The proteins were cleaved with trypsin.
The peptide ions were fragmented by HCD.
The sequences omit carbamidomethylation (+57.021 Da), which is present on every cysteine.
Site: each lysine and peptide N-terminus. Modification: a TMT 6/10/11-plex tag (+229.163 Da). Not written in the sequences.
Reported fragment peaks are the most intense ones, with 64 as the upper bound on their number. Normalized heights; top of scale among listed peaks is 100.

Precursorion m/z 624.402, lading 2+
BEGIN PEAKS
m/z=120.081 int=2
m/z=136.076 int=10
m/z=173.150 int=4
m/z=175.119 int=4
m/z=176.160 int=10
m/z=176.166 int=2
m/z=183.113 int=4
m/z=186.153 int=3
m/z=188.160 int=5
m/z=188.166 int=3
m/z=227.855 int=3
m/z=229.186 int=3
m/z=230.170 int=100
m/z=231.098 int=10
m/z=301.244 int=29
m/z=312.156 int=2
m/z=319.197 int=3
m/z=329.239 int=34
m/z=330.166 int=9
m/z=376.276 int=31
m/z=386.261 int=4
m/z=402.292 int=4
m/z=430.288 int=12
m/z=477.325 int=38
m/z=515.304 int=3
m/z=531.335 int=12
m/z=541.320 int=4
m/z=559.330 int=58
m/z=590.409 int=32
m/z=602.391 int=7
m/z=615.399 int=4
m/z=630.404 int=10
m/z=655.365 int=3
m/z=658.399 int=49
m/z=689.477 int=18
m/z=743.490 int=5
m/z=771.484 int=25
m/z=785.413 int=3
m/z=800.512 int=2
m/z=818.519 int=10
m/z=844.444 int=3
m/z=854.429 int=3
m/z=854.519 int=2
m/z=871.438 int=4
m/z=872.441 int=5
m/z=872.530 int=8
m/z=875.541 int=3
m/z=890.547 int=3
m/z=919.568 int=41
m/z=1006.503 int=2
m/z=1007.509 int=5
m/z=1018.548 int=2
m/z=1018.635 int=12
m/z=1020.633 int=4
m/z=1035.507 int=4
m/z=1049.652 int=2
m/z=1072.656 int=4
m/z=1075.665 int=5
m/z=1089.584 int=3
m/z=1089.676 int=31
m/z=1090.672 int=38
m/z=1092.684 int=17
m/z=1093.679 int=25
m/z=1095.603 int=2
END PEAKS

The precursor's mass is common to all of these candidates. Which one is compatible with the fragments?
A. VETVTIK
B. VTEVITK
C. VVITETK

Answer B: VTEVITK.

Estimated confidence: 0.99
What each peak is: 230.17 = intact tag | 559.33 = b3 | 658.40 = b4 | 919.57 = y6 | 477.33 = y2 | 329.24 = b1 | 590.41 = y3 | 376.28 = y1 | 301.24 = a1 | 771.48 = b5 | 689.48 = y4 | 531.34 = a3 | 430.29 = b2 | 818.52 = y5 | 630.40 = a4 | 231.10 = int TE | 330.17 = int TEV | 872.53 = b6 | 743.49 = a5 | 541.32 = b3-18 | 615.40 = parent-18^2 | 402.29 = a2 | 312.16 = int TEV-18 | 854.52 = b6-18 | 800.51 = y5-18